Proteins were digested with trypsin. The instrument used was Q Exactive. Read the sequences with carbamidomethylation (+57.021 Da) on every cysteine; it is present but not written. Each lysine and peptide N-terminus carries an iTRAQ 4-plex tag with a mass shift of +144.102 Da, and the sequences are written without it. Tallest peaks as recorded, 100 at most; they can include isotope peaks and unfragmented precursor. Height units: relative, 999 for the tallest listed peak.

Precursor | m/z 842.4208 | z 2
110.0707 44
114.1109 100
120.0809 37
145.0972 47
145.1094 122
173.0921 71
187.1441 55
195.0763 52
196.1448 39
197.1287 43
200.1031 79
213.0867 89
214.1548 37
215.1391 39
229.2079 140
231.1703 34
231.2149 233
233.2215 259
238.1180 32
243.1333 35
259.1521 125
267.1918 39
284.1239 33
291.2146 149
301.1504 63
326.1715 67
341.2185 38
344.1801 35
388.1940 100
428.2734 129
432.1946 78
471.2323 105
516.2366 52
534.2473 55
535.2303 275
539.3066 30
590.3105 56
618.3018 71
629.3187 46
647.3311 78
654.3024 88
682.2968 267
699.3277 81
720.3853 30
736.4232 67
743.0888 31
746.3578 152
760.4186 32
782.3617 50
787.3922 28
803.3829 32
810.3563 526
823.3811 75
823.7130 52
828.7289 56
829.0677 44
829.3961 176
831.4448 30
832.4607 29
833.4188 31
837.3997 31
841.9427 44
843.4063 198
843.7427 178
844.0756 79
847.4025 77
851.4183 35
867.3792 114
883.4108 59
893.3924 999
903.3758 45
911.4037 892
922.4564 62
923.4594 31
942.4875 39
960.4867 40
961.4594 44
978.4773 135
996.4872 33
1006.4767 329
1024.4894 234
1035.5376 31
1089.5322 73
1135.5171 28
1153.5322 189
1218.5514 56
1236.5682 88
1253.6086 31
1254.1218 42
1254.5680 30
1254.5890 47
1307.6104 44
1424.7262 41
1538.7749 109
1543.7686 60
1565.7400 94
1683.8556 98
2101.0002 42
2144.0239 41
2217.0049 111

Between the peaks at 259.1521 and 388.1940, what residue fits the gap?
The observed gap, 129.0419, agrees with the residue mass of glutamate (E), 129.0426.

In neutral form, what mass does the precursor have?
1682.827 Da, the result of (m/z minus 1.00728) times 2.

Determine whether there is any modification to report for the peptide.
Yes, list oxidation on M3.

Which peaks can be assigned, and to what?
231.1703 y2, 259.1521 b1, 388.1940 b2, 535.2303 b3, 682.2968 b4, 810.3563 b5, 911.4037 b6, 1024.4894 b7, 1153.5322 b8, 1254.5890 b9, 341.2185 y3-H2O, 471.2323 b3-CH4SO, 618.3018 b4-CH4SO, 746.3578 b5-CH4SO, 847.4025 b6-CH4SO, 893.3924 b6-H2O, 960.4867 b7-CH4SO, 1006.4767 b7-H2O, 1089.5322 b8-CH4SO, 1135.5171 b8-H2O, 1236.5682 b9-H2O, 1307.6104 b10-H2O, 654.3024 a4, 782.3617 a5, 883.4108 a6, 996.4872 a7, 833.4188 p-H2O²⁺, 145.0972 int(TA-CO), 173.0921 int(TA), 187.1441 int(TI-CO), 197.1287 int(TI-H2O), 200.1031 int(AQ), 215.1391 int(TI), 243.1333 int(IE), 301.1504 int(TAQ), 326.1715 int(TIE-H2O), 344.1801 int(TIE), 120.0809 F immonium, 145.1094 tag ion, 114.1109 tag reporter

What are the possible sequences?
NEM[+15.9949]FQTIETAQIV (prob. 0.99)
Probably mixed in: NMGSLIAMYEHK [z=2] - 291.2146 y1, 428.2734 y2, 534.2473 b4, 647.3311 b5, 760.4186 b6, 851.4183 y5, 922.4564 y6, 1035.5376 y7